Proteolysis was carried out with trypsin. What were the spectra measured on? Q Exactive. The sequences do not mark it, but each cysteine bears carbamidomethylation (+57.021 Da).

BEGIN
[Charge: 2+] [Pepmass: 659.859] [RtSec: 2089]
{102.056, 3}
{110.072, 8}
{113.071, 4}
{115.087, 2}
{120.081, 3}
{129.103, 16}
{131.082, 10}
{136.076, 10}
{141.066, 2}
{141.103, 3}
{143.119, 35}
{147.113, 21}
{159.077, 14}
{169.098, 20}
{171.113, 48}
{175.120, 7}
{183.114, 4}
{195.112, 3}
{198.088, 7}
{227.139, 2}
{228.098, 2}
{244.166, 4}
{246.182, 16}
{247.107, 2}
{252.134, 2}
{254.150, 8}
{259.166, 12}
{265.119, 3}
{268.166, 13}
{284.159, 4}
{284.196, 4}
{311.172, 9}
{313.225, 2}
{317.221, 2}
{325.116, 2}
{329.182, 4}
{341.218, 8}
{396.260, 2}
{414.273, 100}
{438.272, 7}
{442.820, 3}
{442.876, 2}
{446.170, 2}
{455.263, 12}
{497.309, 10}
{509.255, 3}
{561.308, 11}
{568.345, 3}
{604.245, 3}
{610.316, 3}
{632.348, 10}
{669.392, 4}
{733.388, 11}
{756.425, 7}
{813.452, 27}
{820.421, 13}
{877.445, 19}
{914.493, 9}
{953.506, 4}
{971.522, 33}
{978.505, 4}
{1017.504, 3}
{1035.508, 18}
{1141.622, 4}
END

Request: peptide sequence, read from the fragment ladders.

The precursor ion at m/z 659.859 carries charge 2+, so its neutral mass is 1317.703 Da.

The y series goes from the C-terminus, and its starting value is water plus a proton (19.018):
y1 147.113: +128.095 = K
y2 246.182: +99.069 = V
y3 317.221: +71.039 = A
y4 414.273: +97.052 = P
y5 561.308: +147.035 = M(+15.99)
y6 632.348: +71.040 = A
y7 733.388: +101.040 = T
y8 820.421: +87.033 = S
y9 877.445: +57.024 = G
y10 978.505: +101.060 = T
y11 1035.508: +57.003 = G
Interval from the last y ion to the full peptide (MH+): 283.20 = an open gap

b ladder (N-terminus first), start = proton (1.007):
b2 171.113: +170.106 = a gap that may be A + V, or G + L/I (this step gives no order)
b3 284.196: +113.083 = L/I
b4 341.218: +57.022 = G

That gives [gap 170.106]LGTGSTAM[Oxidation]PAVK; these steps do not settle the rest. I and L are not distinguished.

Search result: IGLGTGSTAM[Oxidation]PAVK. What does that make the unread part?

Gap 170.106 -> IG (170.106)
Calculated mass 1317.696 Da; observed 1317.703 Da.

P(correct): 0.99
Ions assigned:
y1 147.113
y2 246.182
y3 317.221
y4 414.273
y5 561.308
y6 632.348
y7 733.388
y8 820.421
y9 877.445
y10 978.505
y11 1035.508
b2 171.113
b3 284.196
b4 341.218
y1-18 129.103
y4-18 396.260
y5-64 497.309
y6-64 568.345
y7-64 669.392
y8-64 756.425
y9-64 813.452
y10-64 914.493
y11-64 971.522
y11-18 1017.504
y11-18^2 509.255
y13-64 1141.622
a2 143.119
a4 313.225
int GT-28 131.082
int GT-18 141.066
int PA-28 141.103
int GT 159.077
int PA 169.098
int PAV 268.166
int GLGT 329.182